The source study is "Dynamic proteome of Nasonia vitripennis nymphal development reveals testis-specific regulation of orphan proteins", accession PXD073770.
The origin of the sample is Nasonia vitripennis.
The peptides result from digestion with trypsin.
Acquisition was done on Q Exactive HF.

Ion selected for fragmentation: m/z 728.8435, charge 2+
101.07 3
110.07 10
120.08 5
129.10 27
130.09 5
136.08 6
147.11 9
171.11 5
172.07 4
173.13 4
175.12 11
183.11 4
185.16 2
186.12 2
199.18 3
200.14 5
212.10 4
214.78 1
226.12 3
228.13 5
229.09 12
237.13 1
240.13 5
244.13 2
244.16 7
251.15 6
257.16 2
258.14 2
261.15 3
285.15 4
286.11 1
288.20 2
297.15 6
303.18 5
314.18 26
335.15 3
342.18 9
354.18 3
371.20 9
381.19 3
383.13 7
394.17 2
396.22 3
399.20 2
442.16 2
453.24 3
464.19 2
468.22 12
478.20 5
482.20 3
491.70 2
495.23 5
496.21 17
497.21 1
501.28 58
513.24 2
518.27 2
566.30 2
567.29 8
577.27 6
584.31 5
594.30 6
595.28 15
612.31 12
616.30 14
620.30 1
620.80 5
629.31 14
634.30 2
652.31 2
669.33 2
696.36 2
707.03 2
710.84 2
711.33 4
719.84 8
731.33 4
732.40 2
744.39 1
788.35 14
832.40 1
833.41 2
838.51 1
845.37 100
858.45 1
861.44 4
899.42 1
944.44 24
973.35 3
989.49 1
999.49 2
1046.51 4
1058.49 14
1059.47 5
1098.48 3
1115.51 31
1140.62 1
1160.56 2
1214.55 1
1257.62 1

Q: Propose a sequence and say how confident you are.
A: GGGGLGNVGGDDPTGAR
P(correct): 99%

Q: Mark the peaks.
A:
y1 +R	175.12
y3 +GA	303.18
y5 +PT	501.28
y6 +D	616.30
y7 +D	731.33
y8 +G	788.35
y9 +G	845.37
y10 +V	944.44
y11 +N	1058.49
y12 +G	1115.51
b3 +GGG	172.07
b4 +G	229.09
b5 +L	342.18
b6 +G	399.20
b7 +N	513.24
b8 +V	612.31
b9 +G	669.33
y12-NH3	1098.48
y14-H2O^2	634.30
b6-H2O	381.19
b7-H2O	495.23
b7-NH3	496.21
b8-H2O	594.30
b8-NH3	595.28
b9-NH3	652.31
a5	314.18
a6	371.20
a8	584.31
precursor-H2O^2	719.84
internal-GL	171.11
internal-GGL	228.13
internal-LGN	285.15

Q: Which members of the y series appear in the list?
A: y1, y3, y5, y6, y7, y8, y9, y10, y11 and y12.

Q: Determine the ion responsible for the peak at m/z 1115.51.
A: The peak at m/z 1115.51 belongs to y12, i.e. the last 12 residues (GNVGGDDPTGAR), charge 1+.

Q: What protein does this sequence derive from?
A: MHD domain-containing protein (100114041, A0A7M7QWJ2), residues 227 to 243.